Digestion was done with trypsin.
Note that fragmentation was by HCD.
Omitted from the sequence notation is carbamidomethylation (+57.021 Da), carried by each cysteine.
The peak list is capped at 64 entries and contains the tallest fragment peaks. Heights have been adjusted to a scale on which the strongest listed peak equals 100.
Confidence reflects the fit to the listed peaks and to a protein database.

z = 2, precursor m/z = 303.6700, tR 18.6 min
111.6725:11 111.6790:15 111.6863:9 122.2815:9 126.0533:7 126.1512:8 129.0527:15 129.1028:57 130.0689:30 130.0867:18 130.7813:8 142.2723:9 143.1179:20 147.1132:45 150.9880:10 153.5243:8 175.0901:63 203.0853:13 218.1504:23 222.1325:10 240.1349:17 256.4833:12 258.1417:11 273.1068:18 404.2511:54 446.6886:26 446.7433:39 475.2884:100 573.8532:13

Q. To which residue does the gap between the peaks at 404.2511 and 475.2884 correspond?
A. Gap: 71.0373 | Match: alanine (A) | Residue mass: 71.0371

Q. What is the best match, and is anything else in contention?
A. MAVSAK (fairly confident)

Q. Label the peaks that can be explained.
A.
* 475.2884 = y5
* 175.0901 = a2
* 129.1028 = y1-H2O
* 404.2511 = y4
* 147.1132 = y1
* 218.1504 = y2
* 130.0867 = y1-NH3
* 203.0853 = b2

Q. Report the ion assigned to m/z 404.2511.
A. Identity of m/z 404.2511: y4 - the last 4 residues (VSAK), charge 1+.

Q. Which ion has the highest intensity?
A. That peak, m/z 475.2884, is y5: the last 5 residues (AVSAK), charge 1+.

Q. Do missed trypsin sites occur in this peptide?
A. No site was missed.